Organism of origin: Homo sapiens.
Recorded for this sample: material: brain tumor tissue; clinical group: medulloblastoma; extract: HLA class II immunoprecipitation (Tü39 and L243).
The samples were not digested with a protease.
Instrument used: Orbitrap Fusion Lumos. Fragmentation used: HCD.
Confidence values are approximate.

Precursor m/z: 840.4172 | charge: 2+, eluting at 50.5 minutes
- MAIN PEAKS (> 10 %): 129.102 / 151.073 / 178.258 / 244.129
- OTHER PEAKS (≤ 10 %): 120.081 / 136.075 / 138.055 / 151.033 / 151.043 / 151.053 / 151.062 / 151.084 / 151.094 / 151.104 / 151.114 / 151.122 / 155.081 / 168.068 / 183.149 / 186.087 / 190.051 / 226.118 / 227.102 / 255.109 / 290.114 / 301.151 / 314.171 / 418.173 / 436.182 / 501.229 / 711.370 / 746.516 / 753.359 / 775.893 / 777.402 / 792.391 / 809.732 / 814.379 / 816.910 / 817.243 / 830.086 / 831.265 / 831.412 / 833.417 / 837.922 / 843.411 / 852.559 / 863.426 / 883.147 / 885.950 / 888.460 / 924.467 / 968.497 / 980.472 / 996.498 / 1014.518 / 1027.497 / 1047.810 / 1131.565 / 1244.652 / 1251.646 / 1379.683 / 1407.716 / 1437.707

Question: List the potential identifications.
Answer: GAGSYIYEKPLAEGPQ
Assignment confidence: confident
Next best: none close

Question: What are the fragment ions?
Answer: 244.129: y2 +PQ; 301.151: y3 +G; 501.229: y5 +AE; 711.370: y7 +PL; 968.497: y9 +EK; 1131.565: y10 +Y; 1244.652: y11 +I; 1407.716: y12 +Y; 186.087: b3 +GAG; 436.182: b5 +SY; 1379.683: b13; 226.118: y2-H2O; 227.102: y2-NH3; 255.109: b4-H2O; 418.173: b5-H2O; 831.412: precursor-H2O++; 314.171: int LAE; 136.075: imm(Y)